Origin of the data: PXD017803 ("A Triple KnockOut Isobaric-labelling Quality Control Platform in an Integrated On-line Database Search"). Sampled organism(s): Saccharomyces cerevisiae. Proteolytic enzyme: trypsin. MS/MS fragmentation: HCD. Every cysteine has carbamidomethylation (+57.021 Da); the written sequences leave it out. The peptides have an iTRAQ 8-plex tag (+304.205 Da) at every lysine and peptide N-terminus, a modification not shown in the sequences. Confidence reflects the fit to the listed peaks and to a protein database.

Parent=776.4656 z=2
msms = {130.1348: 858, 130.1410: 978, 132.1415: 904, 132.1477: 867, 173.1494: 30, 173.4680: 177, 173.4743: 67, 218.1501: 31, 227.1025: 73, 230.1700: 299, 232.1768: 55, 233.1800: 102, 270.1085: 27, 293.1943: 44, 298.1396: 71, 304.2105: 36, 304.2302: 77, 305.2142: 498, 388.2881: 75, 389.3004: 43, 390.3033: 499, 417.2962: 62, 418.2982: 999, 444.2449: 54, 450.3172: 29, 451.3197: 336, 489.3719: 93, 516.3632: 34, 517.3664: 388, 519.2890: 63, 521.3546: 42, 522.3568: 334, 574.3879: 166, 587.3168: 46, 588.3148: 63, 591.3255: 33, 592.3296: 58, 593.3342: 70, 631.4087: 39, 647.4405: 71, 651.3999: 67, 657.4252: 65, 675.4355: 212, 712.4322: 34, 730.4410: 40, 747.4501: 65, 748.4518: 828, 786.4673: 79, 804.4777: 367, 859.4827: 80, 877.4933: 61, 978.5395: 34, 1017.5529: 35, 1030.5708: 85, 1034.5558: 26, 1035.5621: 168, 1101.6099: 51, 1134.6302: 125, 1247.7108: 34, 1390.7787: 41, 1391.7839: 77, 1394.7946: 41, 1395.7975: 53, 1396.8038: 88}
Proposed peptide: LVGTEPEAK, very high, 99%
Modifications: only the fixed ones | Formula: C55[13C]14H118N16[15N]2O21 | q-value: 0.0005 | Protein: C-1-tetrahydrofolate synthase, cytoplasmic (ADE3, P07245) | Measured neutral mass: 1550.917 Da
Marked peaks: y1 (451.3197); y2 (522.3568); y3 (651.3999); y4 (748.4518); y5 (877.4933); y6 (978.5395); y7 (1035.5621); y8 (1134.6302); b1 (418.2982); b2 (517.3664); b3 (574.3879); b4 (675.4355); b5 (804.4777); b7 (1030.5708); b8 (1101.6099); y4-H2O (730.4410); y5-H2O (859.4827); y7-H2O (1017.5529); b4-H2O (657.4252); b5-H2O (786.4673); a1 (390.3033); a2 (489.3719); a4 (647.4405); EP internal (227.1025); PEA internal (298.1396); intact tag (305.2142)